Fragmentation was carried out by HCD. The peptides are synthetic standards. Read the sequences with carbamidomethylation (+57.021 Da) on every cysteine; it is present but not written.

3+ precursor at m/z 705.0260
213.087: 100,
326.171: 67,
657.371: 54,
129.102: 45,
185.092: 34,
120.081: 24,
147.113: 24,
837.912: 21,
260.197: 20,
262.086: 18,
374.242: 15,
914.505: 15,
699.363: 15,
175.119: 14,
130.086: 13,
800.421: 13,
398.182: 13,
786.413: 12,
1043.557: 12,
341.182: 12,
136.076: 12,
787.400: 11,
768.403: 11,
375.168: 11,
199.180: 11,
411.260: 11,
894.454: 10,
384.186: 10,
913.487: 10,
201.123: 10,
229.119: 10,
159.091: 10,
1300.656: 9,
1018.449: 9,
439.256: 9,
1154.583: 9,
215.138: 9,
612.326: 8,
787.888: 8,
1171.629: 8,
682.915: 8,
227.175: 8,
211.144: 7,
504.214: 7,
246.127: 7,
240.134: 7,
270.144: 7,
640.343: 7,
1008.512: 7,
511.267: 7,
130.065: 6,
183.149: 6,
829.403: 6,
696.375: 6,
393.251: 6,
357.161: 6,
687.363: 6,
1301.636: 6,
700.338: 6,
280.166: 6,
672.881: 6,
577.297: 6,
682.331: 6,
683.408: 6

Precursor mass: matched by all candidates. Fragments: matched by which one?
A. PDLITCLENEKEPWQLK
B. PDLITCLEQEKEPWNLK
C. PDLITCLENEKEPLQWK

B
b and y ions with a match: 13 for A, 17 for B and 12 for C.

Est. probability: 0.99
Peak assignments:
- y1-H2O, 129.102
- y1-NH3, 130.086
- y1, 147.113
- immonium W, 159.091
- a2, 185.092
- internal-LI-CO, 199.180
- internal-DL-CO, 201.123
- b2, 213.087
- internal-IT, 215.138
- internal-LI, 227.175
- internal-DL, 229.119
- y2, 260.197
- internal-TC, 262.086
- b3, 326.171
- internal-ITC-H2O, 357.161
- y3, 374.242
- internal-ITC, 375.168
- internal-PWN, 398.182
- a4, 411.260
- b4, 439.256
- internal-TCLE, 504.214
- internal-PWNL, 511.267
- y9-H2O++, 577.297
- y5-NH3, 640.343
- y5, 657.371
- b6-H2O, 682.331
- b6, 700.338
- y6-H2O, 768.403
- y6, 786.413
- y12++, 787.400
- y13-NH3++, 829.403
- y13++, 837.912
- y14++, 894.454
- y7, 914.505
- y16++, 1008.512
- y8, 1043.557
- y9-NH3, 1154.583
- y9, 1171.629
- y10, 1300.656